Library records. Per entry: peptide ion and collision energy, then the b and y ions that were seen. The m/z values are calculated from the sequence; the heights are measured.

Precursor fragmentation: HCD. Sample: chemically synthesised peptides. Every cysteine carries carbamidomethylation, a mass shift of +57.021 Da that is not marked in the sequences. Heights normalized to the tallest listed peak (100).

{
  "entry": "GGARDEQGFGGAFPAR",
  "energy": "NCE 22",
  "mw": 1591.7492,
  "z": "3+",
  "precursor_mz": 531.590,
  "ions": [[172.108, 2, "y3(2+)"], [186.087, 3, "b3"], [245.642, 8, "y4(2+)"], [281.161, 3, "y5(2+)"], [309.672, 3, "y6(2+)"], [338.182, 11, "y7(2+)"], [343.209, 33, "y3"], [357.662, 5, "b7(2+)"], [386.173, 9, "b8(2+)"], [411.716, 13, "y8(2+)"], [440.227, 4, "y9(2+)"], [457.215, 2, "b5"], [459.707, 23, "b9(2+)"], [488.218, 14, "b10(2+)"], [490.277, 38, "y4"], [504.257, 1, "y10(2+)"], [516.728, 10, "b11(2+)"], [552.247, 13, "b12(2+)"], [561.314, 15, "y5"], [586.258, 4, "b6"], [618.336, 36, "y6"], [625.781, 4, "b13(2+)"], [626.291, 3, "y12(2+)"], [675.357, 100, "y7"], [714.317, 15, "b7"], [771.338, 32, "b8"], [822.426, 6, "y8"], [879.447, 7, "y9"], [918.406, 14, "b9"], [975.428, 4, "b10"], [1032.449, 2, "b11"], [1103.486, 3, "b12"]]
}

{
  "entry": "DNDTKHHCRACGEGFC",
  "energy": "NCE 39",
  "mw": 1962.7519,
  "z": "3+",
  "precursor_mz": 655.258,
  "ions": [[179.048, 100, "y1"], [230.077, 9, "b2"], [326.117, 7, "y2"], [345.104, 8, "b3"], [446.152, 5, "b4"], [504.701, 2, "b8(2+)"], [574.247, 3, "b5"], [698.286, 2, "b11(2+)"], [726.796, 3, "b12(2+)"], [791.318, 8, "b13(2+)"], [819.828, 10, "b14(2+)"], [848.365, 1, "b7"], [893.363, 2, "b15(2+)"], [956.371, 1, "y8"], [1008.395, 3, "b8"], [1116.402, 2, "y9"], [1253.461, 1, "y10"]]
}

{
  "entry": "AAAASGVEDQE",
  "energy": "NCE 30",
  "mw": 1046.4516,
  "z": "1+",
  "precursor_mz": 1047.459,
  "ions": [[143.081, 12, "b2"], [214.119, 63, "b3"], [276.119, 47, "y2"], [285.156, 43, "b4"], [372.188, 33, "b5"], [391.146, 36, "y3"], [429.209, 100, "b6"], [520.189, 31, "y4"], [528.278, 99, "b7"], [619.257, 12, "y5"], [657.320, 37, "b8"], [676.278, 23, "y6"], [763.310, 37, "y7"], [772.347, 26, "b9"], [834.348, 18, "y8"], [900.406, 13, "b10"], [905.385, 8, "y9"]]
}

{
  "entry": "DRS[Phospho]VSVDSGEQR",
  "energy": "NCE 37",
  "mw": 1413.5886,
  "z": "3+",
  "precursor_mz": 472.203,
  "ions": [[175.119, 50, "y1"], [272.135, 16, "b2"], [303.178, 59, "y2"], [313.121, 4, "b5(2+)"], [432.220, 17, "y3"], [439.134, 11, "b3"], [489.242, 72, "y4"], [576.274, 100, "y5"], [625.234, 18, "b5"], [691.301, 96, "y6"], [724.303, 6, "b6"], [790.369, 6, "y7"]]
}

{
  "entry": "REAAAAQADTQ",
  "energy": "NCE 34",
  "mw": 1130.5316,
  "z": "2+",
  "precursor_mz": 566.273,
  "ions": [[147.076, 79, "y1"], [248.124, 48, "y2"], [285.653, 22, "b6(2+)"], [349.683, 18, "b7(2+)"], [385.201, 9, "b8(2+)"], [428.225, 13, "b4"], [493.239, 18, "b10(2+)"], [499.262, 46, "b5"], [570.299, 53, "b6"], [698.358, 73, "b7"], [769.395, 42, "b8"], [884.422, 100, "b9"], [985.470, 34, "b10"]]
}

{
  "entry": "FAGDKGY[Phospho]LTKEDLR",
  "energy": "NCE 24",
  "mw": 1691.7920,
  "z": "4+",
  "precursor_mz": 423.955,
  "ions": [[175.119, 2, "y1"], [219.113, 7, "b2"], [288.203, 21, "y2"], [330.687, 2, "y5(2+)"], [403.230, 2, "y3"], [434.887, 6, "y10(3+)"], [473.229, 2, "y11(3+)"], [492.236, 100, "y12(3+)"], [515.915, 97, "y13(3+)"], [532.273, 6, "y4"], [587.779, 9, "y9(2+)"], [651.826, 3, "y10(2+)"], [660.367, 3, "y5"]]
}

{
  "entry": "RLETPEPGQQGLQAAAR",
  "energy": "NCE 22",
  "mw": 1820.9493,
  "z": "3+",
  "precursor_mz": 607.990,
  "ions": [[175.119, 2, "y1"], [246.156, 4, "y2"], [258.648, 1, "y5(2+)"], [299.171, 3, "b5(2+)"], [315.190, 1, "y6(2+)"], [317.193, 5, "y3"], [343.701, 2, "y7(2+)"], [363.693, 3, "b6(2+)"], [388.230, 11, "y4"], [399.235, 4, "b3"], [407.730, 9, "y8(2+)"], [412.219, 2, "b7(2+)"], [440.730, 2, "b8(2+)"], [471.759, 4, "y9(2+)"], [500.283, 13, "b4"], [504.759, 10, "b9(2+)"], [516.289, 19, "y5"], [548.797, 100, "y11(2+)"], [568.788, 16, "b10(2+)"], [597.299, 15, "b11(2+)"], [629.373, 8, "y6"], [653.841, 8, "b12(2+)"], [661.844, 5, "y13(2+)"], [686.394, 37, "y7"], [712.368, 2, "y14(2+)"], [717.870, 5, "b13(2+)"], [726.378, 86, "b6"], [753.389, 4, "b14(2+)"], [788.908, 3, "b15(2+)"], [814.453, 22, "y8"], [824.426, 2, "b16(2+)"], [880.452, 6, "b8"], [942.512, 2, "y9"], [999.533, 3, "y10"], [1008.511, 8, "b9"], [1096.586, 4, "y11"], [1136.569, 1, "b10"], [1193.591, 2, "b11"]]
}

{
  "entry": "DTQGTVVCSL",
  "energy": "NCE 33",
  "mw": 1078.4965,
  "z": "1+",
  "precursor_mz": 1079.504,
  "ions": [[132.102, 3, "y1"], [217.082, 36, "b2"], [219.134, 9, "y2"], [345.140, 39, "b3"], [379.165, 100, "y3"], [402.162, 67, "b4"], [478.233, 21, "y4"], [503.210, 85, "b5"], [577.301, 3, "y5"], [602.278, 82, "b6"], [701.346, 30, "b7"]]
}

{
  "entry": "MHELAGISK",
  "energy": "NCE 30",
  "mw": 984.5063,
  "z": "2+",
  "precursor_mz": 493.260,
  "ions": [[147.113, 14, "y1"], [234.145, 37, "y2"], [269.107, 86, "b2"], [347.229, 4, "y3"], [398.149, 26, "b3"], [404.250, 11, "y4"], [427.740, 100, "y8(2+)"], [475.287, 14, "y5"], [511.233, 5, "b4"], [582.270, 6, "b5"], [588.372, 26, "y6"], [639.292, 19, "b6"], [717.414, 69, "y7"], [752.376, 9, "b7"], [839.408, 2, "b8"], [854.473, 20, "y8"]]
}

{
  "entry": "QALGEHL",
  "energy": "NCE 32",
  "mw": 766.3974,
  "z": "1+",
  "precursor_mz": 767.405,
  "ions": [[200.103, 11, "b2"], [269.161, 100, "y2"], [313.187, 8, "b3"], [398.203, 9, "y3"], [455.225, 36, "y4"], [499.251, 5, "b5"], [568.309, 22, "y5"], [636.310, 24, "b6"], [639.346, 7, "y6"]]
}

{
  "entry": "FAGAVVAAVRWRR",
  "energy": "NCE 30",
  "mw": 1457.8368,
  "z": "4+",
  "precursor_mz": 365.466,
  "ions": [[175.119, 50, "y1"], [219.113, 10, "b2"], [276.134, 7, "b3"], [305.519, 2, "y7(3+)"], [338.542, 6, "y8(3+)"], [347.171, 6, "b4"], [371.565, 7, "y9(3+)"], [386.738, 1, "y5(2+)"], [395.244, 4, "y10(3+)"], [414.251, 5, "y11(3+)"], [422.257, 10, "y6(2+)"], [446.240, 1, "b5"], [457.775, 64, "y7(2+)"], [507.309, 100, "y8(2+)"], [556.844, 42, "y9(2+)"], [592.362, 14, "y10(2+)"], [620.873, 27, "y11(2+)"]]
}

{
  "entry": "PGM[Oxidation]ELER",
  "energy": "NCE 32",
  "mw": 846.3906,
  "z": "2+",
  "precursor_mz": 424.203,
  "ions": [[155.081, 47, "b2"], [175.119, 37, "y1"], [302.117, 14, "b3"], [304.162, 12, "y2"], [347.165, 2, "y5(2+)"], [417.246, 28, "y3"], [431.159, 7, "b4"], [546.288, 44, "y4"], [693.324, 23, "y5"], [750.345, 100, "y6"]]
}

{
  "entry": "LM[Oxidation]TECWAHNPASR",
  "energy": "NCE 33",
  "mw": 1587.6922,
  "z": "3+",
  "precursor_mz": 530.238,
  "ions": [[175.119, 16, "y1"], [215.624, 3, "y4(2+)"], [261.127, 22, "b2"], [262.151, 4, "y2"], [272.646, 1, "y5(2+)"], [333.188, 4, "y3"], [341.175, 19, "y6(2+)"], [362.174, 3, "b3"], [376.694, 7, "y7(2+)"], [430.241, 82, "y4"], [469.733, 11, "y8(2+)"], [491.217, 6, "b4"], [544.284, 55, "y5"], [549.749, 47, "y9(2+)"], [580.237, 2, "b9(2+)"], [614.270, 23, "y10(2+)"], [651.248, 1, "b5"], [664.794, 100, "y11(2+)"], [681.343, 52, "y6"], [738.311, 25, "y12(2+)"], [752.380, 38, "y7"], [938.459, 17, "y8"], [1098.490, 9, "y9"], [1227.532, 2, "y10"]]
}